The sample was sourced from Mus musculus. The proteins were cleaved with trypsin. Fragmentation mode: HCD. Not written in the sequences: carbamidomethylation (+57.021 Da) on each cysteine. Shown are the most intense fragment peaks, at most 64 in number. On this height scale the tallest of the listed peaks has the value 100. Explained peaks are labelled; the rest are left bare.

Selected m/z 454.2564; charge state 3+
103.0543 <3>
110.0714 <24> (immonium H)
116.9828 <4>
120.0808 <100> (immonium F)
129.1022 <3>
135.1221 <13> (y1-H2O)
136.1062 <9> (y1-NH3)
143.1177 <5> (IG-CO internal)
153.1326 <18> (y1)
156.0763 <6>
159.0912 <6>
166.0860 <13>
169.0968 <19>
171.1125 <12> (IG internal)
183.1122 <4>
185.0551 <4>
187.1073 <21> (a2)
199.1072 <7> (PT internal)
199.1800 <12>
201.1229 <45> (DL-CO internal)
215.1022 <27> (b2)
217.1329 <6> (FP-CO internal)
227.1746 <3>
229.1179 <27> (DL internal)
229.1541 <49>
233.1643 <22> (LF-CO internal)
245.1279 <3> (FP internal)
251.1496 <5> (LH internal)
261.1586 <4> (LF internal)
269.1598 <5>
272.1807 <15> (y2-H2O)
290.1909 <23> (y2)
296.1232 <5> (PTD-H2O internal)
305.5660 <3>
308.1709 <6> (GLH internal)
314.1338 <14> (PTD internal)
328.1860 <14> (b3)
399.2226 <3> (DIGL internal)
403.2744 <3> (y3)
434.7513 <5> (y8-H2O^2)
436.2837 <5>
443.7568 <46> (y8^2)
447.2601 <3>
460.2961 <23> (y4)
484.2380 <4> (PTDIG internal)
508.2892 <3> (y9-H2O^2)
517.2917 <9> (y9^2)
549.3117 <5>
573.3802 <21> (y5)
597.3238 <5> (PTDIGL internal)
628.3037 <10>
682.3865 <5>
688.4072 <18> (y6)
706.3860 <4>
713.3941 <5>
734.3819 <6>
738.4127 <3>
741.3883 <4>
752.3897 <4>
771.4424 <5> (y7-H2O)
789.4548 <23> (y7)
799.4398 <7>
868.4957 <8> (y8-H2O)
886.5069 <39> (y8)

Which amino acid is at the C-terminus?
Residue: lysine (K).

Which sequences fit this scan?
VDLFPTDIGLHK[+6.0201]
Posterior probability: 99%

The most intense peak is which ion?
Peak at m/z 120.0808, assigned immonium F: the immonium ion of phenylalanine.